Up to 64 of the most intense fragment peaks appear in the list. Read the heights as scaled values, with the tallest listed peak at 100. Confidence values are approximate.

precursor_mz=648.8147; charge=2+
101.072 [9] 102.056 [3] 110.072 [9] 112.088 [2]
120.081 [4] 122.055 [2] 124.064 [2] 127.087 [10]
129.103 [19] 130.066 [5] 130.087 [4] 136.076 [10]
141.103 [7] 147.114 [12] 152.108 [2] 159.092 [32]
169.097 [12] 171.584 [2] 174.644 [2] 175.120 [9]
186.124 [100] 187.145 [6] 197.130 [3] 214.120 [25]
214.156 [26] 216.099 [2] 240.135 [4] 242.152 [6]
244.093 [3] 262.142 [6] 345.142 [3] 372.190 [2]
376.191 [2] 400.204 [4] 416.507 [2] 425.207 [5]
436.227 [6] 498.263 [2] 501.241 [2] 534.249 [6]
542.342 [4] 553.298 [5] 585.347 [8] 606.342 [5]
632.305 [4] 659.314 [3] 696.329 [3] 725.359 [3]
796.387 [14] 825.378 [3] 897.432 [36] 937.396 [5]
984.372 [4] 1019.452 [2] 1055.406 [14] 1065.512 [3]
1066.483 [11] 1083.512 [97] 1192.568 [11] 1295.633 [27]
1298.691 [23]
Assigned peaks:
102.06	imm E
129.10	y1-18
130.09	y1-17
136.08	imm Y
147.11	y1
159.09	imm W
186.12	a2
214.12	b2
216.10	int TN
244.09	int NE
262.14	y2
345.14	int TNE
372.19	int NEK
400.20	b3
425.21	y3
501.24	b4
553.30	y4
796.39	y6
897.43	y7
1065.51	y8-18
1066.48	y8-17
1083.51	y8
First choice: NVWTNEKYDK [firm, 99%]
Modified residues: none
Precursor error: +0.2 ppm
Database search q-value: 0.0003
Order taken from the database: N1-V2, N5-E6

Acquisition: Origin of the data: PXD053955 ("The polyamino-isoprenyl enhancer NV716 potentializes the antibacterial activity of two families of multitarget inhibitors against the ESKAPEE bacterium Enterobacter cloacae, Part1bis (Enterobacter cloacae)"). The sample originates from Enterobacter cloacae. Proteolytic enzyme: trypsin. Which instrument? Q Exactive Plus. Note that fragments of known charge are reported as if singly charged.